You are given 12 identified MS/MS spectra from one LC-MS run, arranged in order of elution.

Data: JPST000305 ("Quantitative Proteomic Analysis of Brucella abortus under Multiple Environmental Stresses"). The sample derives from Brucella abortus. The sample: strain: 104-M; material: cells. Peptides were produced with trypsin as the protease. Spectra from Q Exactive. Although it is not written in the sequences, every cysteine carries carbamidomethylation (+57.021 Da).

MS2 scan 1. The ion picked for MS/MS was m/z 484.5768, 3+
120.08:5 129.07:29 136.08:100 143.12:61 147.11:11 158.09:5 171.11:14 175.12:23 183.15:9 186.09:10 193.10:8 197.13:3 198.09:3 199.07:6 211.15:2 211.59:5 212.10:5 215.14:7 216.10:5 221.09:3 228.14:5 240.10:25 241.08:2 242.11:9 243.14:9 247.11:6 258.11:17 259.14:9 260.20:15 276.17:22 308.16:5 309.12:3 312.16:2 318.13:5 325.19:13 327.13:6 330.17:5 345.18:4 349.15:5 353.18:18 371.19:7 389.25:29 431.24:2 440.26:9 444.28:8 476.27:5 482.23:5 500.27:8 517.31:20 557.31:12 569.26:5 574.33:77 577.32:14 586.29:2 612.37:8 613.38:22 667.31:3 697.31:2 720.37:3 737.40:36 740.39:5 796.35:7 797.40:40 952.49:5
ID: EQIESQYGQITR - 0.99
Mods: none; Calculated monoisotopic mass: 1450.7052 Da; Protein's organism: Brucella abortus
Explained peaks:
175.12	y1
276.17	y2
389.25	y3
517.31	y4
574.33	y5
737.40	y6
952.49	y8
258.11	b2
371.19	b3
158.09	y1-NH3
259.14	y2-NH3
557.31	y5-NH3
720.37	y6-NH3
240.10	b2-H2O
241.08	b2-NH3
353.18	b3-H2O
482.23	b4-H2O
569.26	b5-H2O
697.31	b6-H2O
186.09	internal GQ
193.10	internal YG-CO
197.13	internal IT-H2O
198.09	internal SQ-H2O
215.14	internal IT
216.10	internal SQ
221.09	internal YG
312.16	internal IES-H2O
330.17	internal IES
349.15	internal QYG
136.08	immonium Y
Probable co-eluting peptide: GLGYTTDIK/2 at m/z 484.26, with b2 171.11, b3 228.14, y2 260.20, y4 476.27, y5 577.32, y6 740.39, y7 797.40

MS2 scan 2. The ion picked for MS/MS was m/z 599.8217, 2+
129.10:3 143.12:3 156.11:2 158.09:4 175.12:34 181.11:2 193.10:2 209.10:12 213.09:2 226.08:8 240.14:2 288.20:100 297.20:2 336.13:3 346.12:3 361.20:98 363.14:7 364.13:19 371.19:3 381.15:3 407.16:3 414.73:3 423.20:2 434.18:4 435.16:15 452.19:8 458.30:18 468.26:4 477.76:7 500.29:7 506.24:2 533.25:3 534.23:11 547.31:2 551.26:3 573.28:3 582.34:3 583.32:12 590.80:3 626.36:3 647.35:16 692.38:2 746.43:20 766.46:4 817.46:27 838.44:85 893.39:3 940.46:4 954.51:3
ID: AGLEVRPDWR - 0.90
Mods: none; Calculated monoisotopic mass: 1197.6255 Da; Protein's organism: Brucella abortus
Explained peaks:
175.12	y1
361.20	y2
573.28	y4
414.73	y6 2+
371.19	b4
626.36	b6
838.44	b8
158.09	y1-NH3
940.46	y7-NH3
468.26	internal VRPD
Probable co-eluting peptide: QDHAVFPDIR/2 at m/z 599.31, with y2 288.20, b3 381.15, b4 452.19, y4 500.29, b5 551.26, y5 647.35, y7 817.46, y8 954.51

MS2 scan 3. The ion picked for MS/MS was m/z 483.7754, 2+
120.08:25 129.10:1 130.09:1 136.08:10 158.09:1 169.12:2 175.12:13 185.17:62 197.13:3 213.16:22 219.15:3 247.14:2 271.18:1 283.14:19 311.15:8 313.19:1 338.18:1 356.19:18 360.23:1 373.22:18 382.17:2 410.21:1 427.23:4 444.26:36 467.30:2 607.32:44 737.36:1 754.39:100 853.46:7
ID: LVFYAPTR - 0.99
Mods: none; Calculated monoisotopic mass: 965.5335 Da; Protein's organism: Brucella abortus
Explained peaks:
175.12	y1
373.22	y3
444.26	y4
607.32	y5
754.39	y6
853.46	y7
427.23	y7 2+
213.16	b2
360.23	b3
158.09	y1-NH3
356.19	y3-NH3
737.36	y6-NH3
185.17	a2
219.15	internal VF-CO
247.14	internal VF
382.17	internal FYA
410.21	internal VFY
120.08	immonium F
136.08	immonium Y

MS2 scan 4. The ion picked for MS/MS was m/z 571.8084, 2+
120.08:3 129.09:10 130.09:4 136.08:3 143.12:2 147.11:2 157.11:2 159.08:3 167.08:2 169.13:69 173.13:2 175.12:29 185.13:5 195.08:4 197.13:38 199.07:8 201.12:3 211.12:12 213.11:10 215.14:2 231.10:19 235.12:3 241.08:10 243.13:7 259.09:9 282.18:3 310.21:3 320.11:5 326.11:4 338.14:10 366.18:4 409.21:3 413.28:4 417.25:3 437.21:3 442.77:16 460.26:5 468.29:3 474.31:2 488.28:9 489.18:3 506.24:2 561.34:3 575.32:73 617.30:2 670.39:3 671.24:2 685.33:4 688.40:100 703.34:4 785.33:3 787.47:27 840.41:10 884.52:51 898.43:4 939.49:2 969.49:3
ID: EEPVISALER - 0.99
Mods: none; Calculated monoisotopic mass: 1141.5979 Da; Protein's organism: Brucella abortus
Explained peaks:
175.12	y1
417.25	y3
488.28	y4
575.32	y5
688.40	y6
787.47	y7
884.52	y8
442.77	y8 2+
259.09	b2
157.11	y1-H2O
670.39	y6-H2O
241.08	b2-H2O
338.14	b3-H2O
437.21	b4-H2O
231.10	a2
159.08	internal SA
169.13	internal PV-CO
173.13	internal IS-CO
197.13	internal PV
201.12	internal IS
215.14	internal LE-CO
243.13	internal LE
310.21	internal PVI
468.29	internal PVISA

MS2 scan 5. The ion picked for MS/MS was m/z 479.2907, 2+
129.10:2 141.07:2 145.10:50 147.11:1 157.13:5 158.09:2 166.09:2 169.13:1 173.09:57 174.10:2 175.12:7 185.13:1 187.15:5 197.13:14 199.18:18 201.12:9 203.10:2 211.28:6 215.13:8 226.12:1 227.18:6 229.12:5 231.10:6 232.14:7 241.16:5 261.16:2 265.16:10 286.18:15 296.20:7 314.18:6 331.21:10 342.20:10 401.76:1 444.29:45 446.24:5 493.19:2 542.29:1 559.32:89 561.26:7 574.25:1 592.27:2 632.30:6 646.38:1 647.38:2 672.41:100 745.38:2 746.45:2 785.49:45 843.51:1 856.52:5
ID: TAIIDIVGR - 0.99
Mods: none; Calculated monoisotopic mass: 956.5655 Da; Protein's organism: Brucella abortus
Explained peaks:
175.12	y1
232.14	y2
331.21	y3
444.29	y4
559.32	y5
672.41	y6
785.49	y7
856.52	y8
173.09	b2
286.18	b3
158.09	y1-NH3
314.18	y3-NH3
542.29	y5-NH3
145.10	a2
157.13	internal AI-CO
185.13	internal AI
199.18	internal II-CO
201.12	internal ID-CO
227.18	internal II
229.12	internal ID
342.20	internal IID
174.10	b2 iso1
Probable co-eluting peptide: TEFDVVLADGGANK/3 at m/z 479.24, with y1 147.11, b2 231.10, y2 261.16, y5 446.24, b4 493.19, y6 561.26, b5 592.27, y7 632.30, y8 745.38

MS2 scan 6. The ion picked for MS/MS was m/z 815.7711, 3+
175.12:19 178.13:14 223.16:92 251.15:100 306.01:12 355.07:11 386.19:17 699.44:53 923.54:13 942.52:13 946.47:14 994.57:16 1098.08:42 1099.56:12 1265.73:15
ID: HLPQSPSQAYASALASHPGILATK - 0.90
Mods: none; Calculated monoisotopic mass: 2444.2812 Da; Protein's organism: Brucella abortus
Explained peaks:
699.44	y7
923.54	y9
994.57	y10
1265.73	y13
1098.08	y22 2+
251.15	b2
946.47	b9
1099.56	b22 2+
223.16	a2

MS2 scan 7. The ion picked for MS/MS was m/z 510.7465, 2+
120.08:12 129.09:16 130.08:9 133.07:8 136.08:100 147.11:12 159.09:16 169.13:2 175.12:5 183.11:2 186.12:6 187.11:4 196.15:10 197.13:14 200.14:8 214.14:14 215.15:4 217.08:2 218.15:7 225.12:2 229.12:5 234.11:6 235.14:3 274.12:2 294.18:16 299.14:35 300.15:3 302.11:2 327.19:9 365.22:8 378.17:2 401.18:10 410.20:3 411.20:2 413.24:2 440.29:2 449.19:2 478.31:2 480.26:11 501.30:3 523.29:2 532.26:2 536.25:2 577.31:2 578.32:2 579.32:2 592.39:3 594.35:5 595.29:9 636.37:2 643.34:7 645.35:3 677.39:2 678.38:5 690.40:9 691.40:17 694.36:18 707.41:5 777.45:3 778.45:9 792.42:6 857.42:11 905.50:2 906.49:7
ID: YYVDWFK - 0.99
Mods: none; Calculated monoisotopic mass: 1019.4753 Da; Protein's organism: Brucella abortus
Explained peaks:
147.11	y1
294.18	y2
480.26	y3
595.29	y4
694.36	y5
857.42	y6
299.14	a2
274.12	internal DW-CO
302.11	internal DW
378.17	internal YVD
401.18	internal VDW
120.08	immonium F
136.08	immonium Y
159.09	immonium W

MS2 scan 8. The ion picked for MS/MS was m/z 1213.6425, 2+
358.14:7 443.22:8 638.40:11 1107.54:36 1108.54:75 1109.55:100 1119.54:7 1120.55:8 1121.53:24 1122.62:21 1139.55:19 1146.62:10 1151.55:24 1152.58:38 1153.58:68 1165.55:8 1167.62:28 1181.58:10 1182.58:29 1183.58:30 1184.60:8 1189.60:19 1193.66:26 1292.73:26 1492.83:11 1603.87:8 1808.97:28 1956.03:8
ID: GGQDIFSTQSIVAGNEAIHGALLK - 0.90
Mods: none; Calculated monoisotopic mass: 2425.2601 Da; Protein's organism: Brucella abortus
Explained peaks:
638.40	y6
1122.62	y11
1193.66	y12
1292.73	y13
1492.83	y15
1808.97	y18
1956.03	y19
358.14	b4
1603.87	y16-NH3

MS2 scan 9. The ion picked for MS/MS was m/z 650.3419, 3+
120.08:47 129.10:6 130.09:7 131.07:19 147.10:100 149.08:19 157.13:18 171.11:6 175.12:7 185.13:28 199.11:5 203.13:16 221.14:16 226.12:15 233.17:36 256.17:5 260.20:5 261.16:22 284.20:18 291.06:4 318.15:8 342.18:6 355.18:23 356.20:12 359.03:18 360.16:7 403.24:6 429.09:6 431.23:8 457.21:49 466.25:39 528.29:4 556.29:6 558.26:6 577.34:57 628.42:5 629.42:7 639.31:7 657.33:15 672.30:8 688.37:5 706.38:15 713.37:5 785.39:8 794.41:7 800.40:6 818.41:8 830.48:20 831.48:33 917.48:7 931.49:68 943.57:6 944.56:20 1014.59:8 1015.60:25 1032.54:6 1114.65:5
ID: LFTPPFDVTPQEPGYIK - 0.99
Mods: none; Calculated monoisotopic mass: 1947.9982 Da; Protein's organism: Brucella abortus
Explained peaks:
260.20	y2
577.34	y5
706.38	y6
931.49	y8
466.25	y8 2+
1032.54	y9
794.41	y14 2+
261.16	b2
818.41	b7
917.48	b8
129.10	y1-H2O
130.09	y1-NH3
688.37	y6-H2O
800.40	b7-H2O
233.17	a2
318.15	internal PGY
342.18	internal PPF
360.16	internal PFD
431.23	internal PGYI
457.21	internal PPFD
657.33	internal PPFDVT
672.30	internal PQEPGY
120.08	immonium F
Probable co-eluting peptide: ALVALSDGLALVR/2 at m/z 649.40, with y1 175.12, b2 185.13, b3 284.20, y6 628.42, y8 830.48, y9 943.57

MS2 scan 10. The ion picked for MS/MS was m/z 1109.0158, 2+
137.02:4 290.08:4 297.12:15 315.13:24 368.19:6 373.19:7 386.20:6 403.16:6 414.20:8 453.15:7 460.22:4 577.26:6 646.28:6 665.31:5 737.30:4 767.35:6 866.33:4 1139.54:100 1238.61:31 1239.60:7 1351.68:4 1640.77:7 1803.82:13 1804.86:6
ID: EANVYCEIVPFQSADEAFK - 0.90
Mods: only the fixed ones; Calculated monoisotopic mass: 2216.0096 Da; Protein's organism: Brucella abortus
Explained peaks:
767.35	y7
1139.54	y10
1238.61	y11
1351.68	y12
1640.77	y14
1803.82	y15
315.13	b3
414.20	b4
577.26	b5
737.30	b6
866.33	b7
297.12	b3-H2O
386.20	a4
290.08	internal CE
373.19	internal PFQ
403.16	internal CEI
453.15	internal YCE
460.22	internal PFQS
646.28	internal PFQSAD

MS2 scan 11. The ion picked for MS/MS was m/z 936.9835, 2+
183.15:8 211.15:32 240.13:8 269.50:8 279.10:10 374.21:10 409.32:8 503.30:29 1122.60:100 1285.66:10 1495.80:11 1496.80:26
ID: YDVPLYPFFLDGVATR - 0.90
Mods: none; Calculated monoisotopic mass: 1871.9458 Da; Protein's organism: Brucella abortus
Explained peaks:
503.30	y5
1122.60	y10
1285.66	y11
1495.80	y13
279.10	b2
183.15	internal PL-CO
211.15	internal PL
374.21	internal PLY

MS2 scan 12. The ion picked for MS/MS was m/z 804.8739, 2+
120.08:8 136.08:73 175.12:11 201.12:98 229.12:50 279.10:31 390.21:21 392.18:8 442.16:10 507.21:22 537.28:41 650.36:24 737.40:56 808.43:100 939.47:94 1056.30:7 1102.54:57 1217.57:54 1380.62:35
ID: DIYDYMASIFTNR - 0.99
Mods: none; Calculated monoisotopic mass: 1607.7290 Da; Protein's organism: Brucella abortus
Explained peaks:
175.12	y1
390.21	y3
537.28	y4
650.36	y5
737.40	y6
808.43	y7
939.47	y8
1102.54	y9
1217.57	y10
1380.62	y11
229.12	b2
392.18	b3
507.21	b4
201.12	a2
279.10	internal YD
442.16	internal YDY
120.08	immonium F
136.08	immonium Y